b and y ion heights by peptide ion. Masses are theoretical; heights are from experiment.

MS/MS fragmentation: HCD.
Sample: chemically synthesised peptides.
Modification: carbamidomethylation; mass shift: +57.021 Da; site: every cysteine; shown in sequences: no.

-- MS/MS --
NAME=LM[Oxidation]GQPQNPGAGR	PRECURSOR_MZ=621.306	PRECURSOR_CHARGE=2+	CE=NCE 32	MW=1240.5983
Product m/z	I	ion
175.119	2	y1+
232.140	4	y2+
261.127	30	b2+
303.178	2	y3+
318.148	7	b3+
360.199	2	y4+
398.707	10	y8++
446.207	16	b4+
457.252	29	y5+
462.736	1	y9++
543.260	1	b5+
564.764	2	y11++
571.295	9	y6+
671.318	1	b6+
699.353	3	y7+
785.361	2	b7+
796.406	100	y8+
924.465	3	y9+
981.486	35	y10+
1128.521	1	y11+

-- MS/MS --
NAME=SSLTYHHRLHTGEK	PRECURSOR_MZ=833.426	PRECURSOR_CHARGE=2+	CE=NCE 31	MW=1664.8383
Product m/z	I	ion
333.177	22	y3+
389.203	22	b4+
434.225	54	y4+
571.283	30	y5+
616.818	23	b10++
639.329	28	y10++
689.325	34	b6+
689.852	49	y11++
746.394	37	y12++
760.374	100	b13++
840.469	34	y7+
977.528	69	y8+
982.485	21	b8+
1114.586	70	y9+

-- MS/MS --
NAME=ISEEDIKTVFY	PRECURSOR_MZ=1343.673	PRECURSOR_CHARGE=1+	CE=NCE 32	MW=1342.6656
Product m/z	I	ion
201.123	12	b2+
329.150	8	y2+
330.166	10	b3+
459.209	15	b4+
574.235	100	b5+
657.361	24	y5+
687.320	18	b6+
770.445	4	y6+
815.415	10	b7+
916.462	49	b8+
1015.531	16	b9+
1162.599	5	b10+

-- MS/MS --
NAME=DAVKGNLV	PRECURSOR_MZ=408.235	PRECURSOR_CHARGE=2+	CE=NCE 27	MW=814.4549
Product m/z	I	ion
118.086	76	y1+
187.071	41	b2+
231.170	11	y2+
286.140	8	b3+
293.153	2	b6++
315.203	1	y6++
345.213	1	y3+
349.695	1	b7++
350.721	1	y7++
402.235	1	y4+
471.256	4	b5+
530.330	27	y5+
585.299	100	b6+
629.398	51	y6+
698.383	52	b7+
700.435	1	y7+

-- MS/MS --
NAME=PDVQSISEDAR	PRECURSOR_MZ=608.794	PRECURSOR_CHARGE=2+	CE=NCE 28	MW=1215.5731
Product m/z	I	ion
175.119	11	y1+
213.087	89	b2+
246.156	58	y2+
312.155	50	b3+
361.183	7	y3+
440.214	42	b4+
453.220	3	y8++
490.226	11	y4+
502.754	6	y9++
527.246	20	b5+
577.258	56	y5+
640.330	12	b6+
690.342	34	y6+
727.362	6	b7+
777.374	100	y7+
856.405	4	b8+
905.432	56	y8+
971.432	12	b9+
1004.501	34	y9+
1119.528	22	y10+

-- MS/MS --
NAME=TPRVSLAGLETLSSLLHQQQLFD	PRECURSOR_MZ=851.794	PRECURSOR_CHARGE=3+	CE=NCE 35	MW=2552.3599
Product m/z	I	ion
134.045	3	y1+
199.108	4	b2+
281.113	100	y2+
355.209	8	b3+
391.730	9	b8++
448.272	16	b9++
454.277	5	b4+
512.793	25	b10++
541.309	12	b5+
563.317	23	b11++
571.304	2	y9++
619.859	6	b12++
654.393	22	b6+
663.375	8	b13++
725.430	33	b7+
782.452	96	b8+
886.465	3	y15++
888.504	21	b17++
895.536	59	b9+
915.432	7	y7+
952.534	39	b18++
1016.563	45	b19++
1024.579	46	b10+
1028.516	5	y8+
1080.592	34	b20++
1125.626	24	b11+
1137.134	6	b21++
1238.710	10	b12+
1315.664	4	y11+
1325.742	5	b13+
1412.774	5	b14+
1428.748	2	y12+
1525.858	11	b15+
1638.943	23	b16+
1776.001	5	b17+